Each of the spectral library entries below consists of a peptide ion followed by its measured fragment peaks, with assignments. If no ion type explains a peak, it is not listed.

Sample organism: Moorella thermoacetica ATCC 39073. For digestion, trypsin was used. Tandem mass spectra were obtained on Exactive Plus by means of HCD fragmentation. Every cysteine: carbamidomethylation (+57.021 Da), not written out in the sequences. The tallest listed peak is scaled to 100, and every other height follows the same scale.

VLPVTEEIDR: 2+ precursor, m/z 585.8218
84.045(8) (imm(E-18));
86.097(83) (imm(L/I));
88.040(9) (imm(D));
102.055(9) (imm(E));
158.092(5) (y1-17);
169.133(90) (int(PV-28));
175.119(47) (y1);
185.165(65) (a2);
197.128(42) (int(PV));
213.159(21) (b2);
298.176(8) (int(PVT));
403.229(6) (y3);
470.740(22) (y8-18(2+));
479.745(56) (y8(2+));
532.271(11) (y4);
661.315(14) (y5);
762.361(100) (y6);
861.429(23) (y7);
958.482(58) (y8)
Chance of being right: 99%

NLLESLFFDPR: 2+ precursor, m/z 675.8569
102.055(1) (imm(E));
120.081(4) (imm(F));
175.119(8) (y1);
183.113(5) (int(SL-18));
199.180(2) (int(LL-28));
200.139(37) (a2);
201.123(2) (int(SL));
215.139(2) (int(LE-28));
227.175(2) (int(LL));
228.134(19) (b2);
243.133(3) (int(LE));
254.162(2) (y2-18);
255.145(4) (y2-17);
272.171(100) (y2);
312.154(2) (int(LES-18));
323.208(2) (b3-18);
324.190(2) (b3-17);
330.164(2) (int(LES));
341.218(12) (b3);
470.260(1) (b4);
534.268(1) (y4);
681.334(5) (y5);
794.420(3) (y6);
881.449(9) (y7);
1010.492(10) (y8);
1123.576(8) (y9)
Chance of being right: 99%

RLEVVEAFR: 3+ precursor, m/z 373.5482
84.045(9) (imm(E-18));
86.097(100) (imm(L/I));
102.055(13) (imm(E));
112.087(5) (imm(R-17));
120.081(27) (imm(F));
157.108(4) (y1-18);
158.092(7) (y1-17);
175.119(33) (y1);
270.191(5) (b2);
305.160(7) (y2-17);
322.186(9) (y2);
371.239(6) (a3);
393.224(23) (y3);
399.234(44) (b3);
470.308(18) (a4);
498.303(45) (b4);
504.255(10) (y4-18);
522.266(36) (y4);
569.379(6) (a5);
597.370(8) (b5);
621.339(9) (y5)
Chance of being right: 99%

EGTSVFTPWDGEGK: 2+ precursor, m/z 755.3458
120.081(19) (imm(F));
129.102(35) (y1-18);
147.113(11) (y1);
186.123(10) (y2-18);
187.071(11) (b2);
204.134(17) (y2);
270.108(29) (b3-18);
288.117(9) (b3);
357.140(21) (b4-18);
390.198(32) (y4);
456.207(15) (b5-18);
505.224(54) (y5);
691.302(13) (y6);
770.342(13) (y7-18);
788.355(100) (y7);
889.403(30) (y8);
1018.459(9) (y9-18);
1036.472(39) (y9)
Chance of being right: 99%

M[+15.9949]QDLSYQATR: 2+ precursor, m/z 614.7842
86.097(22) (imm(L/I));
101.071(15) (imm(Q));
136.076(7) (imm(Y));
175.119(29) (y1);
212.103(15) (b2-64);
259.074(19) (b2-17);
276.101(37) (b2);
276.166(13) (y2);
327.129(13) (b3-64);
347.203(27) (y3);
374.101(6) (b3-17);
391.128(44) (b3);
475.262(30) (y4);
504.212(6) (b4);
582.784(8) (precursor-64(2+));
638.325(45) (y5);
725.356(100) (y6);
838.440(65) (y7);
953.467(85) (y8);
1064.501(19) (y9-17);
1081.525(13) (y9)
Chance of being right: 99%

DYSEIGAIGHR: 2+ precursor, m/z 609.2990
84.045(9) (imm(E-18));
86.097(60) (imm(L/I));
102.055(8) (imm(E));
110.071(21) (imm(H));
136.076(37) (imm(Y));
175.119(38) (y1);
189.087(6) (int(SE-28));
199.071(9) (int(SE-18));
217.081(20) (int(SE));
251.102(100) (a2);
279.097(37) (b2);
348.119(25) (b3-18);
366.129(14) (b3);
369.199(21) (y3);
477.161(18) (b4-18);
482.283(14) (y4);
495.169(7) (b4);
553.320(13) (y5);
593.315(6) (y6-17);
723.424(47) (y7);
852.467(19) (y8);
939.499(39) (y9)
Chance of being right: 99%